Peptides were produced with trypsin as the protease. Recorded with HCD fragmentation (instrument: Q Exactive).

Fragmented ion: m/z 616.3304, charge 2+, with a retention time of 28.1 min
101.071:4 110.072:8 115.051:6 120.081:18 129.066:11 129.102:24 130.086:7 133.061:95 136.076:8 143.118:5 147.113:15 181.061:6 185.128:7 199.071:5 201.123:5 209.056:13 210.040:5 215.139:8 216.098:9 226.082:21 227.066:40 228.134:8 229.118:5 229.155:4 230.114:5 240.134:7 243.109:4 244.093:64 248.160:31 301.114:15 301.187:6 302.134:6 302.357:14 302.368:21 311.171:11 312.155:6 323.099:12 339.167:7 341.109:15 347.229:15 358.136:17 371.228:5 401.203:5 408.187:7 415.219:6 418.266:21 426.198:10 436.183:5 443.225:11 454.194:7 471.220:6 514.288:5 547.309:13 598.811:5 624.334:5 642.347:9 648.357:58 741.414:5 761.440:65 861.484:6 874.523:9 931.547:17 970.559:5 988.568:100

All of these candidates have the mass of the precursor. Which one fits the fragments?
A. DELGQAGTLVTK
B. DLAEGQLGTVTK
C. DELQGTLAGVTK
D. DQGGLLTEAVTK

Option: D; peptide: DQGGLLTEAVTK. Count the b and y ions that match: 3 for A, 4 for B, 3 for C and 14 for D.

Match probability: 99%
Labelled peaks:
m/z 147.113: y1
m/z 248.160: y2
m/z 347.229: y3
m/z 418.266: y4
m/z 547.309: y5
m/z 648.357: y6
m/z 761.440: y7
m/z 874.523: y8
m/z 931.547: y9
m/z 988.568: y10
m/z 244.093: b2
m/z 301.114: b3
m/z 358.136: b4
m/z 471.220: b5
m/z 129.102: y1-H2O
m/z 130.086: y1-NH3
m/z 970.559: y10-H2O
m/z 226.082: b2-H2O
m/z 227.066: b2-NH3
m/z 341.109: b4-NH3
m/z 454.194: b5-NH3
m/z 216.098: a2
m/z 443.225: a5
m/z 115.051: int(GG)
m/z 201.123: int(VT)
m/z 215.139: int(LT)
m/z 228.134: int(GGL)
m/z 243.109: int(QGG)
m/z 302.134: int(TEA)
m/z 401.203: int(TEAV)
m/z 415.219: int(LTEA)
m/z 101.071: imm(Q)